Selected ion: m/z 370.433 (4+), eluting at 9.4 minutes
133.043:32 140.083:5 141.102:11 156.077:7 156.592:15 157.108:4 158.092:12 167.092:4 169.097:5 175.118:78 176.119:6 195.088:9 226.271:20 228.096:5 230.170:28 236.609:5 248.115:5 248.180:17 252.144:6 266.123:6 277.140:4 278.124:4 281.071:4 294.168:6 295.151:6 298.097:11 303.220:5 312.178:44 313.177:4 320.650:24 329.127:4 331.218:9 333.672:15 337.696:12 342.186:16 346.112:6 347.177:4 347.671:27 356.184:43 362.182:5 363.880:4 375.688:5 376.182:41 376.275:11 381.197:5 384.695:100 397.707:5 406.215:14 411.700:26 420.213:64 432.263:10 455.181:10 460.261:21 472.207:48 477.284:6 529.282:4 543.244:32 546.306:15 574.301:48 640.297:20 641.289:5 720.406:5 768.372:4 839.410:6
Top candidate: [+229.1629]-TENHGAPAC[+57.0215]HR (confident)
Modifications: a TMT 6/10/11-plex tag on the N-terminus and carbamidomethylation on C9 | Formula: C57[13C]4H96N21[15N]O19S | Monoisotopic mass: 1477.7047 Da | Matched intensity: 80% | Cleavages seen: 10 of 10 | Taxon: Homo sapiens | Precursor neutral mass: 1477.703 Da | Residues whose order the peaks leave open: none
Identified fragments: 384.695 b5(2+), 175.118 y1, 420.213 b6(2+), 472.207 y3, 574.301 b3, 312.178 y2, 356.184 b4(2+), 376.182 b5-NH3(2+), 133.043 C(cam) immonium, 543.244 y4, 230.170 intact tag, 347.671 b4-NH3(2+), 411.700 b6-NH3(2+), 320.650 y5(2+), 460.261 b2, 640.297 y5, 156.592 y2(2+), 546.306 a3, 158.092 y1-NH3, 141.102 internal-AP-CO, 298.097 internal-C[+57.0215]H, 432.263 a2, 455.181 y3-NH3, 195.088 internal-HG, 331.218 b1, 294.168 y2-H2O, 266.123 internal-HGA, 295.151 y2-NH3, 169.097 internal-AP, 375.688 b5-H2O(2+), 236.609 y3(2+), 303.220 a1, 228.096 y3-NH3(2+), 157.108 y1-H2O, 329.127 internal-PAC[+57.0215], 167.092 internal-HG-CO, 347.177 b4-H2O(2+)

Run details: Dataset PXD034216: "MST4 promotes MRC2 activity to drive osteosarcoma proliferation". Organism of origin: Homo sapiens. Protease for the digest: trypsin. The spectra come from Orbitrap Fusion, and fragmentation was by HCD.